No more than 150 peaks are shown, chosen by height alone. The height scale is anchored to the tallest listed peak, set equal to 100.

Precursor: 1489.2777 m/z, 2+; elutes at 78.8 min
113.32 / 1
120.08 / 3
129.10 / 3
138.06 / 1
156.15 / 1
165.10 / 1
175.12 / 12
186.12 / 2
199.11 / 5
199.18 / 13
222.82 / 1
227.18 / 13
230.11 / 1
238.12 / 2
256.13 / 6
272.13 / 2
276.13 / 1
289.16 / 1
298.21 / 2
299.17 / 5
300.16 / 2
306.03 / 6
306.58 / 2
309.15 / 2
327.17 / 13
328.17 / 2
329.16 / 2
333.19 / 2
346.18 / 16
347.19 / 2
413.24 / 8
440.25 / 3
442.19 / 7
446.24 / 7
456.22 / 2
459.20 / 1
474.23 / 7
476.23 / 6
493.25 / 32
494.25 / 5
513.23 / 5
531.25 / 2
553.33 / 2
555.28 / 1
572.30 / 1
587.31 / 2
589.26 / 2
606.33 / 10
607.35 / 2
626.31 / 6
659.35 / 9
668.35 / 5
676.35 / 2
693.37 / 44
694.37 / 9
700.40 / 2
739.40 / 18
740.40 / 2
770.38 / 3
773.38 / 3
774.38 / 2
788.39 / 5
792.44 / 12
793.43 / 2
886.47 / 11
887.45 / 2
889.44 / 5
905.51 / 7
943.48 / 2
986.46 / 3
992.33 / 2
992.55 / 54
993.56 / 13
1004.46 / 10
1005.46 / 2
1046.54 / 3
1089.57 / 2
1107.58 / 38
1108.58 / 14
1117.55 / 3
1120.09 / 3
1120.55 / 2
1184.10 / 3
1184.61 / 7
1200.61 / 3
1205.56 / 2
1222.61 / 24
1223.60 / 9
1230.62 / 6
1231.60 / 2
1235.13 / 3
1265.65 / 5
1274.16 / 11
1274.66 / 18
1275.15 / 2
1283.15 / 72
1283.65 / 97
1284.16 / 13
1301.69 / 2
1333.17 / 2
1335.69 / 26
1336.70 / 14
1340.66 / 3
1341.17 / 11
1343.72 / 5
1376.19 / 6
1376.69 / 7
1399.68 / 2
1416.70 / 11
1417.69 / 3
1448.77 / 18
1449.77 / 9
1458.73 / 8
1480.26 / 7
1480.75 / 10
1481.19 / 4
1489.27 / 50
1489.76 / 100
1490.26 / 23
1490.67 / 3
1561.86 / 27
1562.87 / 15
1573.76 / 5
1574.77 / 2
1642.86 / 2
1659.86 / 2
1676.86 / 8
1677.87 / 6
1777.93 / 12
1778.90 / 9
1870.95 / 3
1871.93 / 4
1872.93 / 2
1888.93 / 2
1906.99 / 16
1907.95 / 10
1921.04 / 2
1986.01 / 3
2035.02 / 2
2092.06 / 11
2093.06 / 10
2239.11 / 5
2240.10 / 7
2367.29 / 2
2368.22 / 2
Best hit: LLADPTGAFGKETDLLLDDSLVSIFGNR (almost certain)
PTMs: none
Chemical formula: C133H213N33O44
Theoretical neutral mass: 2976.5444 Da
Share of listed intensity explained: 69%
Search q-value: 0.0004
Source protein: Peroxiredoxin-5, mitochondrial (PRDX5, P30044)
Residues: 149-176
Peak assignments: 1283.65: y24^2 isotope; 1283.15: y24^2; 992.55: y9; 693.37: y6; 1107.58: y10; 493.25: y4; 1561.86: y14; 1335.69: y12; 1222.61: y11; 1448.77: y13; 1274.66: y24-H2O^2 isotope; 739.40: b8; 346.18: y3; 1906.99: y17; 1562.87: y14 isotope; 1108.58: y10 isotope; 1336.70: y12 isotope; 199.18: a2; 327.17: int PTGA; 1284.16: y24^2 2nd isotope; 993.56: y9 isotope; 227.18: b2; 792.44: y7; 1777.93: y16; 175.12: y1; 2092.06: y19; 886.47: b9; 1416.70: b14; 1274.16: y24-H2O^2; 606.33: y5; 1480.75: p-H2O^2 isotope; 2093.06: y19 isotope; 694.37: y6 isotope; 1223.60: y11 isotope; 1449.77: y13 isotope; 413.24: b4; 1676.86: y15; 1376.69: y26^2 isotope; 905.51: y8; 474.23: int PTGAF; 1480.26: p-H2O^2; 1184.61: y22^2 isotope; 476.23: y4-NH3; 1677.87: y15 isotope; 1376.19: y26^2; 256.13: int PTG; 668.35: b7; 199.11: int PT; 494.25: y4 isotope; 1200.61: b12; 120.08: immonium F; 1870.95: b18; 1184.10: y22^2; 1046.54: y19^2; 1340.66: y25^2; 1986.01: b19; 1120.09: y20^2; 186.12: int GK; 740.40: b8 isotope; 1275.15: y24-H2O^2 2nd isotope; 300.16: int LAD; 1205.56: y11-NH3; 238.12: int PTG-H2O; 329.16: y3-NH3; 943.48: b10; 1301.69: b13; 676.35: y6-NH3; 333.19: int FGK; 1399.68: b14-NH3; 1888.93: y17-H2O; 531.25: int PTGAFG; 1659.86: y15-NH3; 347.19: y3 isotope; 1089.57: y10-H2O; 1642.86: b16; 298.21: b3; 328.17: y3-H2O; 272.13: y2-NH3; 289.16: y2; 230.11: int TGA

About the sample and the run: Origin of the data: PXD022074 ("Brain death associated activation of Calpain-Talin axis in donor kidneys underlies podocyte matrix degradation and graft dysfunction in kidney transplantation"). The sample originates from Homo sapiens. Experimental condition: run type: fraction series; material: kidney cortex biopsy, pooled; fraction: gel slice 22. The enzyme used for digestion was trypsin. Note that the instrument was Q Exactive HF.